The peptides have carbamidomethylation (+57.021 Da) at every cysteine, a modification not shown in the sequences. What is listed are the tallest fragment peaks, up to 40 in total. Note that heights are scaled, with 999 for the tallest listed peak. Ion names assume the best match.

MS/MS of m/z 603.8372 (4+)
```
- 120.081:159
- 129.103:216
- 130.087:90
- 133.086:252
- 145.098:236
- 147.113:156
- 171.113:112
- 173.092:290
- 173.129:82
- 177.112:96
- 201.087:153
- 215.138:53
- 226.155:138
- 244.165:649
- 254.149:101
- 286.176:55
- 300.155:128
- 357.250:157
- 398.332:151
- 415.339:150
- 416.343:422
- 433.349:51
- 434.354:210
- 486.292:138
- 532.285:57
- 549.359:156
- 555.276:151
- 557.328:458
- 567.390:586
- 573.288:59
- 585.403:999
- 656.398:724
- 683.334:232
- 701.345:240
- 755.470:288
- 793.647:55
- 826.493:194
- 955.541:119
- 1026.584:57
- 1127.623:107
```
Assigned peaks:
- y1, 147.11
- y2, 244.17
- y3, 357.25
- y4, 486.29
- y5, 557.33
- y6, 656.40
- y7, 755.47
- y8, 826.49
- y9, 955.54
- y10, 1026.58
- y11, 1127.62
- b2, 173.09
- b3, 286.18
- b6, 573.29
- b8, 701.35
- y1-H2O, 129.10
- y1-NH3, 130.09
- y2-H2O, 226.16
- b6-H2O, 555.28
- b8-H2O, 683.33
- a2, 145.10
- internal VA, 171.11
- internal AE, 201.09
- internal LT, 215.14
- internal EAV, 300.16
Match: TALTDAAGVASLLTTAEAVVAELPK, near certain
PTMs: none
Chemical formula: C106H182N26O37
Calculated monoisotopic mass: 2411.3159 Da
Error: +1.6 ppm
Explained intensity: 60%
Backbone bonds with an ion: 15 of 24
Organism: Apis mellifera
Observed mass: 2411.320 Da
Order not fixed by the main ion series: T1-A2, T4-A6, A7-G8, V9-T14

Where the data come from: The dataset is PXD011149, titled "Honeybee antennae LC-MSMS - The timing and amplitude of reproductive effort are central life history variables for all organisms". Material from Apis mellifera was analysed. Proteolysis: trypsin. Measured on Q Exactive.